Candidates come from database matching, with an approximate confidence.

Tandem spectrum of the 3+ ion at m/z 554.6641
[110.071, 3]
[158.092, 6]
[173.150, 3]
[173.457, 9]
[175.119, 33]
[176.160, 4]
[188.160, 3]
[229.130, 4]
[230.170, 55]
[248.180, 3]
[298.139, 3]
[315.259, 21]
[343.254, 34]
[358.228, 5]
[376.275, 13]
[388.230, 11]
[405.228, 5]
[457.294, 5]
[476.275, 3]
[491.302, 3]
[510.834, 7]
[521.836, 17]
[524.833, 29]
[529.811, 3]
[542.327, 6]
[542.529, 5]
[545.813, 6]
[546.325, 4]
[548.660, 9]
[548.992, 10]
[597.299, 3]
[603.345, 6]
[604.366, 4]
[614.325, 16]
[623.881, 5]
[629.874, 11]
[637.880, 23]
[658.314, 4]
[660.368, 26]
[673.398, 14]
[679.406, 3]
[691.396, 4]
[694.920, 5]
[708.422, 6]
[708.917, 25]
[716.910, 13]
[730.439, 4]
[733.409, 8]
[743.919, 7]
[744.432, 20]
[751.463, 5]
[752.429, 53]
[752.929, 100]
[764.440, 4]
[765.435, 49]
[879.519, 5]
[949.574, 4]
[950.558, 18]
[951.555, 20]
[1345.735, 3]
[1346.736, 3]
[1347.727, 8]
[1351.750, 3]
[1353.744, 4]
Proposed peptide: [+229.1629]-INFSK[+229.1629]PEAAAR, probability 99%
Chemical formula: C69[13C]8H126N18[15N]2O20
Calculated mass: 1660.9666 Da
Error: +2.3 ppm
Bonds covered: 9 of 10
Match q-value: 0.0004
Protein's organism: Homo sapiens
Explained peaks: 158.092 y1-NH3, 175.119 y1, 229.130 y2-NH3, 230.170 whole tag, 298.139 internal PEA, 315.259 a1, 343.254 b1, 388.230 y4, 457.294 b2, 524.833 b5^2, 529.811 y8^2, 548.660 prec-H2O^3, 548.992 prec-NH3^3, 597.299 y6-NH3, 603.345 y9^2, 604.366 b3, 614.325 y6, 637.880 b7^2, 660.368 y10^2, 673.398 b8^2, 691.396 b4, 708.917 b9^2, 744.432 b10^2

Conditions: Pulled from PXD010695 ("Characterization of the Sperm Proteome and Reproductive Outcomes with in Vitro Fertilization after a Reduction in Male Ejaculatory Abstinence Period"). Sample: Homo sapiens. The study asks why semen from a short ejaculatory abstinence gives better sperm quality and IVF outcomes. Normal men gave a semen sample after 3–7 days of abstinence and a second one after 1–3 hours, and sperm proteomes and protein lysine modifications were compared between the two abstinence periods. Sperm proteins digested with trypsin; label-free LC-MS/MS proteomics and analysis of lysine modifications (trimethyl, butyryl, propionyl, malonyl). The sample was digested using trypsin. MS2 spectra: HCD, acquired on Orbitrap Fusion.